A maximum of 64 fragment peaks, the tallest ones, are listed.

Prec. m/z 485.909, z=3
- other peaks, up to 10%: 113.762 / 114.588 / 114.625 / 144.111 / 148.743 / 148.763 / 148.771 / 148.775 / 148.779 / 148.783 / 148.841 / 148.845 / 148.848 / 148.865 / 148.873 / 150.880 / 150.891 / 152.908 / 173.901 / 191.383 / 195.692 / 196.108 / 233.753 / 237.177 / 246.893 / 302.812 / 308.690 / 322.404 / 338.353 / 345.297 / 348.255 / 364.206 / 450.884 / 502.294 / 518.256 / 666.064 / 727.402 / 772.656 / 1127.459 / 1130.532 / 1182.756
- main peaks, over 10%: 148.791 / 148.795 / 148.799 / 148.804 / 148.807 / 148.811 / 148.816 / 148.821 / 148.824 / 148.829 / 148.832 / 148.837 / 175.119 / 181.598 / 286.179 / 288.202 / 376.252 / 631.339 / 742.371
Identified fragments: y1+ = 175.12, y2+ = 288.20, y4+ = 518.26, y5+ = 631.34, b1+ = 376.25, y6-NH3+ = 742.37, b3-H3PO4+ = 502.29, b5-H3PO4+ = 727.40, a1+ = 348.26
Hits:
  (tmtpro)-AGS(ph)PQLDDIR [almost certain]
Molecular formula: C52[13C]7H100N15[15N]2O23P
Explained intensity: 16%
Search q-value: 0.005
Source protein: Translation initiation factor eIF2B subunit epsilon (Eif2b5, Q8CHW4)
Order not fixed by the main ion series: G2-Q5

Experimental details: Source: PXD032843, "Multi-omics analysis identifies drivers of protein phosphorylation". The sample was sourced from Mus musculus. The protease used was trypsin. Precursors were fragmented using HCD.